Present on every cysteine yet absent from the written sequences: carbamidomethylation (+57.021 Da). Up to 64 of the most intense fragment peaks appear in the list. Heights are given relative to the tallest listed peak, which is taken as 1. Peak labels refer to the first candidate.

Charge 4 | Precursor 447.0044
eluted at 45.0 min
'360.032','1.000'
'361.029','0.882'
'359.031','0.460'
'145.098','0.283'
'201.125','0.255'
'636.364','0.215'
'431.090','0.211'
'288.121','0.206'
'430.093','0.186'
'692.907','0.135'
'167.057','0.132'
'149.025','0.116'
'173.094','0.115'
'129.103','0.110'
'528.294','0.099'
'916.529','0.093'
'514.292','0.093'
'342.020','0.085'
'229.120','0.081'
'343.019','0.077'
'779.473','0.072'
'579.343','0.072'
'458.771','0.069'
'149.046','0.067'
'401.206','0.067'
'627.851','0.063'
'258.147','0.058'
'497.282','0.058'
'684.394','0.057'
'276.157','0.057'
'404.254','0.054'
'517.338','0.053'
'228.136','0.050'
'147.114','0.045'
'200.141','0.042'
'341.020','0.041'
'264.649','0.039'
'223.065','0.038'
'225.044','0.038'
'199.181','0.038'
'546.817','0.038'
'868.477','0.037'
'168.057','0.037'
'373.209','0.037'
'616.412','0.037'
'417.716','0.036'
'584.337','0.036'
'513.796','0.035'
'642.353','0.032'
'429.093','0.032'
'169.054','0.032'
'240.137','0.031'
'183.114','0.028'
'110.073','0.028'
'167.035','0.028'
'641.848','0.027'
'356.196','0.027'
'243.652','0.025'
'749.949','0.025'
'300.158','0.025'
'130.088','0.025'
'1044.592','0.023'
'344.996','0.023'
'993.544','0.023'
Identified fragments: a2 (145.098) | y10²⁺ (636.364) | b3 (288.121) | y11²⁺ (692.907) | b2 (173.094) | y1-H2O (129.103) | y7 (916.529) | b5 (514.292) | y6 (779.473) | y9²⁺ (579.343) | y7²⁺ (458.771) | b4 (401.206) | y10-NH3²⁺ (627.851) | y2-H2O (258.147) | y11-NH3²⁺ (684.394) | y2 (276.157) | y3 (404.254) | y4 (517.338) | y1 (147.114) | a4 (373.209) | y5 (616.412) | y8-H2O²⁺ (513.796) | imm H (110.073) | int NLQ (356.196) | int ADL (300.158) | y1-NH3 (130.088) | y8 (1044.592)
Top candidate: TADLINLQHYVIKEK
Match confidence: 0.99
Modified residues: none
Precursor mass error: +2.9 ppm
Bond coverage: 13 of 14
Protein match: Serine/threonine-protein kinase 40 (STK40, Q8N2I9)
Position in protein: 153-167
Species: Homo sapiens

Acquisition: The origin of the sample is Homo sapiens. The sample was digested using trypsin. The spectra were recorded with HCD fragmentation.